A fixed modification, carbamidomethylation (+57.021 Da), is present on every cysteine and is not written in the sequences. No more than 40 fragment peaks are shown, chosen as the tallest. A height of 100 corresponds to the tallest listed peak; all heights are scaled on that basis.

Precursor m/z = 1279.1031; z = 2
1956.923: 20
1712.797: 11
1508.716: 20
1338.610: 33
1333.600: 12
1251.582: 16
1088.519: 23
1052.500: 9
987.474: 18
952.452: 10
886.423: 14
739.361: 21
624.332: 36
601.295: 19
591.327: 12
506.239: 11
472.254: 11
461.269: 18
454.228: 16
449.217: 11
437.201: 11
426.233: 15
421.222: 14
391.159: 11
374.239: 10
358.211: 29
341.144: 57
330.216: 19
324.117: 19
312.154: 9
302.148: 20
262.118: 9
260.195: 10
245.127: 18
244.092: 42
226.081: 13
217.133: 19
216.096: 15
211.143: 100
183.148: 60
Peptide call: NEPLFPFGFGLSYTTFDYSNLK (confidence 90%)
Modified residues: none
Formula: C123H169N25O35
Mass error: -11.6 ppm
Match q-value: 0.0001
Source protein: Periplasmic beta-glucosidase (Fjoh_3521, A5FE32)
Residues: 636-657
Species: Flavobacterium johnsoniae
Observed mass: 2556.192 Da
Order not fixed by the main ion series: N1-E2, P6-F7, G8-F9, G10-L11, L21-K22
Explained peaks:
| m/z | ion |
|---|---|
| 183.15 | internal PL-CO |
| 211.14 | internal PL |
| 216.10 | a(2) |
| 217.13 | internal FP-CO |
| 226.08 | b(2)-H2O |
| 244.09 | b(2) |
| 245.13 | internal FP |
| 260.20 | y(2) |
| 262.12 | internal GFG |
| 302.15 | internal PFG |
| 324.12 | b(3)-NH3 |
| 341.14 | b(3) |
| 358.21 | internal PLF |
| 374.24 | y(3) |
| 426.23 | a(4) |
| 437.20 | b(4)-NH3 |
| 449.22 | internal FPFG |
| 454.23 | b(4) |
| 461.27 | y(4) |
| 506.24 | internal PFGFG |
| 601.30 | b(5) |
| 624.33 | y(5) |
| 739.36 | y(6) |
| 886.42 | y(7) |
| 987.47 | y(8) |
| 1052.50 | y(18)^2 |
| 1088.52 | y(9) |
| 1251.58 | y(10) |
| 1338.61 | y(11) |
| 1508.72 | y(13) |
| 1712.80 | y(15) |
| 1956.92 | y(17) |

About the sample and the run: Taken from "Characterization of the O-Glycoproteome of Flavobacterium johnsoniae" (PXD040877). The origin of the sample is Flavobacterium johnsoniae UW101. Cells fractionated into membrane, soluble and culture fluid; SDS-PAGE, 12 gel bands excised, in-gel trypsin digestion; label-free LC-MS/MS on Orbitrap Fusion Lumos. The sample: strain: UW101; material: soluble fraction; extract: SDS-PAGE gel bands, trypsin digest. Proteolysis: trypsin. Spectra from Orbitrap Fusion Lumos.